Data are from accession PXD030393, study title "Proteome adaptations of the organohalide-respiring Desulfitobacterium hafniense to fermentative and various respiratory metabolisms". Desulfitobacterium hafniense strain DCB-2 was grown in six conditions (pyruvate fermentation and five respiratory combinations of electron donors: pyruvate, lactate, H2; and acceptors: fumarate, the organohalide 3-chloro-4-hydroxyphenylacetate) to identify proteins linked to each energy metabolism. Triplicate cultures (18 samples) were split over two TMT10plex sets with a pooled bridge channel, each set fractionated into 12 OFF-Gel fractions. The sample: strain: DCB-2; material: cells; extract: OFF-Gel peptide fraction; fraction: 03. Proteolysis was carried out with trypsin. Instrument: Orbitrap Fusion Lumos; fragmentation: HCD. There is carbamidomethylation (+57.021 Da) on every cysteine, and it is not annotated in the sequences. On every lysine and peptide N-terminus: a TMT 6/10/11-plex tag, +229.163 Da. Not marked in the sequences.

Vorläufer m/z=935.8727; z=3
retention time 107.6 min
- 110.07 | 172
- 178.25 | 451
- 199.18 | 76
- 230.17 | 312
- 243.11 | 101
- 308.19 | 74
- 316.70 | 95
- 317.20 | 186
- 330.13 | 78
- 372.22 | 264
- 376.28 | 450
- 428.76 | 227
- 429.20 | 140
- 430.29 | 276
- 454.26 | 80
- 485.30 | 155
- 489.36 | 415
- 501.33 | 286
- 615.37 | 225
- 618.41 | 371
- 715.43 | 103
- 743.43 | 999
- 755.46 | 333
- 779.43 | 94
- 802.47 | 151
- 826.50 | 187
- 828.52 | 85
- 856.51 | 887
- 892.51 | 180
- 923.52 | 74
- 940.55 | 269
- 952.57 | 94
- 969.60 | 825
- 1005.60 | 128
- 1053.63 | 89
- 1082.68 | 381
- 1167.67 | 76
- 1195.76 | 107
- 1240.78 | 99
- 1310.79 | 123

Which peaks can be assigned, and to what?
376.28 (y1) | 489.36 (y2) | 618.41 (y3) | 755.46 (y4) | 826.50 (y5) | 940.55 (y6) | 1053.63 (y7) | 1167.67 (y8) | 317.20 (b1) | 430.29 (b2) | 501.33 (b3) | 615.37 (b4) | 743.43 (b5) | 856.51 (b6) | 969.60 (b7) | 1082.68 (b8) | 1195.76 (b9) | 1310.79 (b10) | 923.52 (y6-NH3) | 952.57 (b7-NH3) | 715.43 (a5) | 828.52 (a6) | 243.11 (int. NQ) | 429.20 (int. IDEA) | 110.07 (imm(H)) | 230.17 (whole tag)

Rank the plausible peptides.
SIANQLIIIDEAQNLNAHELK
ID confidence: 99%

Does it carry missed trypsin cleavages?
Missed cleavages: none.

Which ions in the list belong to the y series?
y1, y2, y3, y4, y5, y6, y7 and y8.

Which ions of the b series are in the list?
b1, b2, b3, b4, b5, b6, b7, b8, b9 and b10.